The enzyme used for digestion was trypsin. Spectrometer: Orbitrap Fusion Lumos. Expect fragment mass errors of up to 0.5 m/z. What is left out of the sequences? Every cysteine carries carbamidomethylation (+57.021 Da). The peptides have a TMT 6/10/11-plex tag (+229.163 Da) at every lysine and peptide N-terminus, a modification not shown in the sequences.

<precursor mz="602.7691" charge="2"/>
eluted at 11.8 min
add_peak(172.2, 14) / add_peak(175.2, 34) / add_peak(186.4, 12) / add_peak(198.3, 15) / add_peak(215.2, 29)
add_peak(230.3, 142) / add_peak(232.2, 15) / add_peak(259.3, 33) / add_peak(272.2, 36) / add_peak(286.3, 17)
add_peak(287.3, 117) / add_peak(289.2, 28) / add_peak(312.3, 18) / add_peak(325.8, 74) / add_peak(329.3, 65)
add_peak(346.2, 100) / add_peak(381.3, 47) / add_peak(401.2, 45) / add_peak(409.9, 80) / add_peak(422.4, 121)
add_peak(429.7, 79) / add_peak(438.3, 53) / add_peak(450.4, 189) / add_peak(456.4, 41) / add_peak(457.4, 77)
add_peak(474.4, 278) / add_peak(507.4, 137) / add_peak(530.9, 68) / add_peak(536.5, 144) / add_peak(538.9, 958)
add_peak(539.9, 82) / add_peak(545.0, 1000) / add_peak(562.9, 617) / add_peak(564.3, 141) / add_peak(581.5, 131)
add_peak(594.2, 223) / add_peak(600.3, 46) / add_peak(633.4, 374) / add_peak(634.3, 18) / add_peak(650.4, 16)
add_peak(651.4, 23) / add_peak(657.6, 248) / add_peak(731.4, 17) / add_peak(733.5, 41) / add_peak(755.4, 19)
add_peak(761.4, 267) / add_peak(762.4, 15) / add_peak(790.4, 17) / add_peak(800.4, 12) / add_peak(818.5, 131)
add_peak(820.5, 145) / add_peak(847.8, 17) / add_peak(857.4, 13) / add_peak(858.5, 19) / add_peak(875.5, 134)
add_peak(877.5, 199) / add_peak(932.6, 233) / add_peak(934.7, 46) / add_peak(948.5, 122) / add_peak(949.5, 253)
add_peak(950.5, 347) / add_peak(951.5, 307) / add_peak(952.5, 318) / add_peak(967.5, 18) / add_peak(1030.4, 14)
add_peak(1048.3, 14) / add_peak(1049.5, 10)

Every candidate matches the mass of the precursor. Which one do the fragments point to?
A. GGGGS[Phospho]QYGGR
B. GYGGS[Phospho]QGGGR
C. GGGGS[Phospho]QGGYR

Option B.

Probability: 0.99
Fragment annotation: {"175.2": "y1 +R", "289.2": "y3 +GG", "346.2": "y4 +G", "474.4": "y5 +Q", "287.3": "b1 +G", "450.4": "b2 +Y", "507.4": "b3 +G", "564.3": "b4 +G", "215.2": "y2-NH3", "456.4": "y5-H2O", "457.4": "y5-NH3", "600.3": "y7-H3PO4", "657.6": "y8-H3PO4", "820.5": "y9-H3PO4", "633.4": "b5-H3PO4", "761.4": "b6-H3PO4", "818.5": "b7-H3PO4", "875.5": "b8-H3PO4", "932.6": "b9-H3PO4", "259.3": "a1", "422.4": "a2", "536.5": "a4", "594.2": "parent-H2O 2+", "634.3": "b5-H3PO4 M+1", "762.4": "b6-H3PO4 M+1"}